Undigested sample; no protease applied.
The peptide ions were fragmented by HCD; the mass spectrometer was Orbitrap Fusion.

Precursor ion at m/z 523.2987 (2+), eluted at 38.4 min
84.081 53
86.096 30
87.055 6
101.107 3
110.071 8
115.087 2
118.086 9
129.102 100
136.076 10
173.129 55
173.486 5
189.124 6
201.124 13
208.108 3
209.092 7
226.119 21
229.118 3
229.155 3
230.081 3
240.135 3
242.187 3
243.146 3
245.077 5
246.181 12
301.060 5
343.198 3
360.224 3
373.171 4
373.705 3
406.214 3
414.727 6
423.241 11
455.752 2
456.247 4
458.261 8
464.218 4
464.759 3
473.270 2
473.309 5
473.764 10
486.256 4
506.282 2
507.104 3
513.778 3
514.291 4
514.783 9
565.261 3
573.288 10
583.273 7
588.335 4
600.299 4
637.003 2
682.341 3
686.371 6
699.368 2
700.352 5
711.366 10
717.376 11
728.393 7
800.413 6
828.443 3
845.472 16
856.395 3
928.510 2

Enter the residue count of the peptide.
9 residues long.

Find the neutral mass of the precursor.
The m/z less the proton mass (1.00728), all multiplied by 2, is 1044.583 Da.

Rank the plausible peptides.
SLKEDLNKV [0.99]

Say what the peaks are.
K-NH3 immonium = 84.08; L/I immonium = 86.10; N immonium = 87.06; K immonium = 101.11; y(1) = 118.09; a(2) = 173.13; b(2) = 201.12; DL internal = 229.12; y(2)-NH3 = 229.16; LK internal = 242.19; NK internal = 243.15; ED internal = 245.08; y(2) = 246.18; y(3)-NH3 = 343.20; y(3) = 360.22; KED internal = 373.17; y(7)-NH3^2 = 414.73; y(7)^2 = 423.24; b(8)-H2O^2 = 455.75; b(8)-NH3^2 = 456.25; b(4) = 458.26; b(8)^2 = 464.76; y(4) = 473.31; LKED internal = 486.26; precursor-H2O^2 = 514.29; precursor-NH3^2 = 514.78; b(5) = 573.29; y(5) = 588.34; b(6) = 686.37; y(6)-H2O = 699.37; y(6)-NH3 = 700.35; y(6) = 717.38; b(7) = 800.41; y(7)-NH3 = 828.44; y(7) = 845.47; b(8) = 928.51

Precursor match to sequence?
That is an error of +1.3 ppm, since the calculated m/z is 523.2980.

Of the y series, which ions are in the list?
y1, y2, y3, y4, y5, y6 and y7.